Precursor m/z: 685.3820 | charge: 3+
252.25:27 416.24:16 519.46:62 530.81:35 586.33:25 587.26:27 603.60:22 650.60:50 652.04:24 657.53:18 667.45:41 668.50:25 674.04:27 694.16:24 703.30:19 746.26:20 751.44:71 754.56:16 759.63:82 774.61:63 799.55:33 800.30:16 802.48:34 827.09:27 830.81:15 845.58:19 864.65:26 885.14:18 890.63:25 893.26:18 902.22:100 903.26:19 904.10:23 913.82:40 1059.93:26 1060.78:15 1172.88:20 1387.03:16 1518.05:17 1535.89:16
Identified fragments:
y2 +PK[Label:13C(6)15N(2)] 252.25
y5 +PGL 519.46
y6 +M 650.60
y7 +T 751.44
y15 2+ 754.56
b9 830.81
b12 +TGA 1059.93
b13 +I 1172.88
b13 2+ 587.26
b15 2+ +MT 703.30
b16 +M 1535.89
b18 2+ +PG 845.58
b19 2+ +L 902.22
y8-H2O 864.65
y18-H2O 2+ 904.10
b15-H2O 2+ 694.16
b16-H2O 2+ 759.63
b19-H2O 2+ 893.26
b12 iso1 1060.78
Best match: TGAGFIVALTGAIMTMPGLPK[Label:13C(6)15N(2)] [0.90]
Precursor error: +2.3 ppm
Matched intensity: 54%
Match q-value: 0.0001
Species: Staphylococcus aureus
Measured neutral mass: 2053.124 Da

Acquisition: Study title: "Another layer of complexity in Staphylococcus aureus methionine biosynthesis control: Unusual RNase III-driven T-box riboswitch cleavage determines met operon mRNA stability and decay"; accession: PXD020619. Species sampled: Staphylococcus aureus subsp. aureus str. Newman. The digestion used trypsin. Fragmentation: CID. Fragment tolerance: 0.5 m/z.